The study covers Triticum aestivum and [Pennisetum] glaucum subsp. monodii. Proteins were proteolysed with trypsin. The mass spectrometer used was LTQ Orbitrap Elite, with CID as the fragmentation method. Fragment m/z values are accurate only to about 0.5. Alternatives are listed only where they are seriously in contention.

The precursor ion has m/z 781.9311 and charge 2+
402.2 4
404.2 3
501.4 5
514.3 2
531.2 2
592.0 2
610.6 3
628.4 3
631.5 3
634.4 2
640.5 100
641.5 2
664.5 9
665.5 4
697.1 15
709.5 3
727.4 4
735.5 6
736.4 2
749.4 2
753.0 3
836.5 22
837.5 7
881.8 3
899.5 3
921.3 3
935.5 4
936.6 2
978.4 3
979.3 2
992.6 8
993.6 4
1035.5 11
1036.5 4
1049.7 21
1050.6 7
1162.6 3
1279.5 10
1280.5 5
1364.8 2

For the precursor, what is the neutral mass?
With 1.00728 as the proton mass, (m/z − 1.00728) × 2 = 1561.848 Da.

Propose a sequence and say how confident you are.
VVDSLGGVTAYVAGVR
Assignment confidence: 99%
Not ruled out: n/a

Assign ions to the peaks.
- 402.2: y_4
- 501.4: y_5 +V
- 664.5: y_6 +Y
- 735.5: y_7 +A
- 836.5: y_8 +T
- 935.5: y_9 +V
- 992.6: y_10 +G
- 1049.7: y_11 +G
- 1162.6: y_12 +L
- 1364.8: y_14 +DS
- 514.3: b_5
- 628.4: b_7 +GG
- 727.4: b_8 +V
- 899.5: b_10 +TA
- 709.5: b_8-H2O
- 665.5: y_6+i
- 736.4: y_7+i
- 837.5: y_8+i
- 936.6: y_9+i
- 993.6: y_10+i
- 1050.6: y_11+i

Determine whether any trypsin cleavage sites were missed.
There are none.

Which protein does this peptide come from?
Dienelactone hydrolase domain-containing protein (LOC123092707, A0A3B5Z013, Triticum aestivum), residues 22 to 37.